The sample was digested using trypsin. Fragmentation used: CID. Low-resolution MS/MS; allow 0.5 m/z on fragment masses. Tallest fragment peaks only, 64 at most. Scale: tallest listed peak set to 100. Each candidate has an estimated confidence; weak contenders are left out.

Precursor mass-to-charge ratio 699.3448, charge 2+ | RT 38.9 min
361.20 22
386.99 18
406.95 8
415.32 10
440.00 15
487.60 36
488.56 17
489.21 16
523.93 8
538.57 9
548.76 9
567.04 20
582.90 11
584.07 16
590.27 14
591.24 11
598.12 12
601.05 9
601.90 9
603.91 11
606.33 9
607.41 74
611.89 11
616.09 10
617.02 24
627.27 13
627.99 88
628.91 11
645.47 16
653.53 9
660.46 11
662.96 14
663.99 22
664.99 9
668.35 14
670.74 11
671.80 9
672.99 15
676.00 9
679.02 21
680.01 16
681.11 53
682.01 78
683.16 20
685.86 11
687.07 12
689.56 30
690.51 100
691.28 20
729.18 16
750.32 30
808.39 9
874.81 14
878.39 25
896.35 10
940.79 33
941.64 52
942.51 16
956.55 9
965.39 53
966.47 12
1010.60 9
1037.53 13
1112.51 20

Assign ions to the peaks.
| m/z | ion |
|---|---|
| 361.20 | y3 |
| 489.21 | y4 |
| 590.27 | y5 |
| 750.32 | y6 |
| 878.39 | y7 |
| 965.39 | y8 |
| 1112.51 | y9 |
| 607.41 | y10^2 |
| 663.99 | y11^2 |
| 808.39 | b7 |
| 1037.53 | b9 |
| 690.51 | precursor-H2O^2 |
| 966.47 | y8 13C |

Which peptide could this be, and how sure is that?
ALTFSQC[Carbamidomethyl]TQSVR, confident

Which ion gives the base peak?
The identity of the m/z 690.51 peak is precursor-H2O^2: the whole peptide after loss of water.